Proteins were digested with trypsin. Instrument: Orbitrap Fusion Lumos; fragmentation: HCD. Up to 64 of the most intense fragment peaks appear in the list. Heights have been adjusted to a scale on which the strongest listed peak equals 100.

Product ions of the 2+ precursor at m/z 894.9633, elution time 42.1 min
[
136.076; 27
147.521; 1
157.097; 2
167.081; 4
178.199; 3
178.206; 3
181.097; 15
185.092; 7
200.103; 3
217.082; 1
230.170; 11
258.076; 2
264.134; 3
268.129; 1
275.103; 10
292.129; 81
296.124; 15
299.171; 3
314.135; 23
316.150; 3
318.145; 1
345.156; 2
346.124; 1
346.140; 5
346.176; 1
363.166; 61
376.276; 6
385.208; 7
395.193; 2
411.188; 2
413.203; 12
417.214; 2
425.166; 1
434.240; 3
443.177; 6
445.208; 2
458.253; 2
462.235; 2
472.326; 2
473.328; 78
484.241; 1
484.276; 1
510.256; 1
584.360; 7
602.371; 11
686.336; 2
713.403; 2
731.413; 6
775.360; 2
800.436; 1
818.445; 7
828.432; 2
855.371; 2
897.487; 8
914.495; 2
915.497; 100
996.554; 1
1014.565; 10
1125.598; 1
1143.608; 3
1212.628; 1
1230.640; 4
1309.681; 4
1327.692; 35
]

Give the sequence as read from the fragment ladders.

The neutral mass calculated from the precursor m/z 894.9633 and charge 2+ is 1787.912 Da.

Starting from water plus a proton (19.018), the y series reads from the C-terminus:
y1 376.276: +357.258 = K(+229.16)
y2 473.328: +97.052 = P
y3 602.371: +129.043 = E
y4 731.413: +129.042 = E
y5 818.445: +87.032 = S
y6 915.497: +97.052 = P
y7 1014.565: +99.068 = V
y8 1143.608: +129.043 = E
y9 1230.640: +87.032 = S
y10 1327.692: +97.052 = P
From: last y ion; to: whole peptide (MH+); difference: 461.23 = residues left unassigned

We read the b series from the N-terminus, starting from a proton (1.007):
b2 292.129: +291.122 = a mass that would fit Q + Y
b3 363.166: +71.037 = A
b4 462.235: +99.069 = V
b ion 775.360: +313.125 = residues left unassigned

Together the steps give {291.122}AVPSEVPSEEPK(tmt), with each open stretch written as its mass.

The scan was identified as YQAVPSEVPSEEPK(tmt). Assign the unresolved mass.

- YQ: calculated 291.122, observed 291.122
Whole peptide: calculated 1787.914 Da, measured 1787.912.

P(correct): 0.99
Ions assigned: 136.076 [imm(Y)], 157.097 [int. PS-28], 167.081 [int. PS-18], 185.092 [int. PS], 200.103 [int. QA], 217.082 [int. SE], 230.170 [intact tag], 264.134 [a2], 275.103 [b2-17], 292.129 [b2], 296.124 [int. PSE-18], 299.171 [int. QAV], 314.135 [int. PSE], 316.150 [int. SEV], 345.156 [b3-18], 346.124 [int. SEE], 346.140 [b3-17], 363.166 [b3], 376.276 [y1], 413.203 [int. VPSE], 434.240 [a4], 443.177 [int. PSEE], 445.208 [b4-17], 462.235 [b4], 473.328 [y2], 510.256 [int. PSEVP], 584.360 [y3-18], 602.371 [y3], 713.403 [y4-18], 731.413 [y4], 775.360 [b7], 800.436 [y5-18], 818.445 [y5], 897.487 [y6-18], 915.497 [y6], 996.554 [y7-18], 1014.565 [y7], 1125.598 [y8-18], 1143.608 [y8], 1212.628 [y9-18], 1230.640 [y9], 1309.681 [y10-18], 1327.692 [y10]